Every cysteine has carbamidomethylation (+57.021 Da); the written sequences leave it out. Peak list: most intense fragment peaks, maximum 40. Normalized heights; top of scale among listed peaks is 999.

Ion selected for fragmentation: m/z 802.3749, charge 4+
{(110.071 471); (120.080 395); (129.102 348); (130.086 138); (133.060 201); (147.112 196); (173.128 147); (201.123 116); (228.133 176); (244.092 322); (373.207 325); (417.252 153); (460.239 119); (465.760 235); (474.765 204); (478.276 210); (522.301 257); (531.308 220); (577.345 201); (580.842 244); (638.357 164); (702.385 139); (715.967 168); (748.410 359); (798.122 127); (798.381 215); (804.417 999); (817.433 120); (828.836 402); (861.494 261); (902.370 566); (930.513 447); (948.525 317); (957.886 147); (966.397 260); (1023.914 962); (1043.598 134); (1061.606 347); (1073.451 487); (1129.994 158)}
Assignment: LNIHVGNISLVDQFEW[Dioxidation]DM[Oxidation]SEKENSPEK
Confidence: 80%
Could also be: another sequence or form (20%)
Annotation:
1023.914 → y16^2+
902.370 → y14^2+
1073.451 → y17^2+
110.071 → H immonium
930.513 → b9-H2O
828.836 → y13^2+
120.080 → F immonium
748.410 → b7
129.102 → y1-H2O
1061.606 → b10
373.207 → y3
244.092 → DQ internal
948.525 → b9
861.494 → b8
966.397 → y15^2+
522.301 → b10-H2O^2+
580.842 → b11^2+
465.760 → b9-H2O^2+
531.308 → b10^2+
478.276 → b4
474.765 → b9^2+
577.345 → b5
147.112 → y1
228.133 → b2
715.967 → y17^3+
638.357 → b12^2+
1129.994 → y18^2+
173.128 → IS-CO internal
957.886 → y15-NH3^2+
702.385 → b13^2+
130.086 → y1-NH3
1043.598 → b10-H2O
798.122 → precursor-NH3^4+
460.239 → y4
201.123 → IS internal

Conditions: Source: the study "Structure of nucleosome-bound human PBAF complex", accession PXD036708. Taxonomy: Homo sapiens. Structural study of the recombinant 13-subunit human PBAF chromatin remodeling complex bound to an in vitro acetylated nucleosome in the ADP-BeF3 state. Cross-linking mass spectrometry of the PBAF-nucleosome complex supported cryo-EM model building; the three runs are repeat injections of one cross-linked sample. The sample: strain: Expi293F; material: purified recombinant PBAF complex bound to acetylated nucleosome; treatment: DSS cross-linking with ADP-BeF3. The sample was digested using trypsin. Recorded with HCD fragmentation (instrument: Q Exactive).